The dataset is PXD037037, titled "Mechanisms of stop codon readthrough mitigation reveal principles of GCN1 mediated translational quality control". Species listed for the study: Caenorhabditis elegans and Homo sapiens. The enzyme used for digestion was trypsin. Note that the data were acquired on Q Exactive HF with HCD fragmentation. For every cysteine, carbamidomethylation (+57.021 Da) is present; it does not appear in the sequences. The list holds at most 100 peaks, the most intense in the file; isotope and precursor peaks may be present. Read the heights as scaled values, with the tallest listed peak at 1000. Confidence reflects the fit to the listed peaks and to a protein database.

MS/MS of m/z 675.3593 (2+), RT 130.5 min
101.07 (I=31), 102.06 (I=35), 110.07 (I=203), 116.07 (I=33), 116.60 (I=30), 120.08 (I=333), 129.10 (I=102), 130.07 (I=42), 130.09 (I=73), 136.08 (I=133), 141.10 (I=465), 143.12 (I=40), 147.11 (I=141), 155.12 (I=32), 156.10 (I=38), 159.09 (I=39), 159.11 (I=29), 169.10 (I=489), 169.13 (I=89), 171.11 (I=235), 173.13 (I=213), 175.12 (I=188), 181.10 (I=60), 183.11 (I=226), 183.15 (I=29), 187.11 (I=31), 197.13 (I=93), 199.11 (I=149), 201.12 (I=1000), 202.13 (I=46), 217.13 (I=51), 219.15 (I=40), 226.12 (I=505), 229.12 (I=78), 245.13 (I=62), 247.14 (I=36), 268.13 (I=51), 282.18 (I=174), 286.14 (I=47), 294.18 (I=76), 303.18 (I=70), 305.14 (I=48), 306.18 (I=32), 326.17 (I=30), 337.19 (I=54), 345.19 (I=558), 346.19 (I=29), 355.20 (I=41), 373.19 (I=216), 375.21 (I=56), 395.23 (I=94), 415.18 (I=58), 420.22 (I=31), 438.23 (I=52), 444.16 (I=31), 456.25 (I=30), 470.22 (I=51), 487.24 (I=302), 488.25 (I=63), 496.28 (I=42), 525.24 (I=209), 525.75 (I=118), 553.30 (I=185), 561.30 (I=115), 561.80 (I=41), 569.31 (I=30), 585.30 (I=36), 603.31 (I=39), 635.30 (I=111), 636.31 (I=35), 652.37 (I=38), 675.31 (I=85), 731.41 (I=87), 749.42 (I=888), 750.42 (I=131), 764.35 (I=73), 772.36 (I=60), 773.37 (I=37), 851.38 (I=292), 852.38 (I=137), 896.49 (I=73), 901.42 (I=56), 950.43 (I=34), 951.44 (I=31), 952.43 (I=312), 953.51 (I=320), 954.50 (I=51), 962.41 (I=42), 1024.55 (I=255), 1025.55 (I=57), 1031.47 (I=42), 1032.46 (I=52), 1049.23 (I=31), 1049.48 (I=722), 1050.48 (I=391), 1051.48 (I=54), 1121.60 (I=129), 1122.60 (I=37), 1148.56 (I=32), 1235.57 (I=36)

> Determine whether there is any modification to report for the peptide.
No modification to report.

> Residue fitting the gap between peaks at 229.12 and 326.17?
That is a gap of 97.05, so it matches proline (P) (residue mass 97.05).

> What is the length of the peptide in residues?
It contains 13 residues.

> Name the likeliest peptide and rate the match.
- DIPAGFPVGTTFK (confidence 99%)

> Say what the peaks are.
a2: 201.12
y7: 749.42
int PAG: 226.12
immonium F: 120.08
y9: 953.51
y10: 1024.55
int PAGF: 373.19
y5: 553.30
int IPA: 282.18
y1: 147.11
y7 iso1: 750.42
y11: 1121.60
y11 2+: 561.30
y1-H2O: 129.10
y3: 395.23
y7-H2O: 731.41
b2: 229.12
y2: 294.18
y1-NH3: 130.09
y8: 896.49
y10 iso1: 1025.55
y7 2+: 375.21
a2 iso1: 202.13
y4: 496.28
int PVGT: 355.20
y11 2+ iso1: 561.80
y6: 652.37
y11 iso1: 1122.60
int PVGTT: 456.25
int PAGFPV: 569.31
b3: 326.17

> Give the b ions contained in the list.
b2 and b3.

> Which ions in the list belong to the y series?
y1, y2, y3, y4, y5, y6, y7, y8, y9, y10 and y11.

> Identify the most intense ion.
The signal at m/z 201.12 corresponds to a2, namely the first 2 residues (DI), charge 1+, minus CO.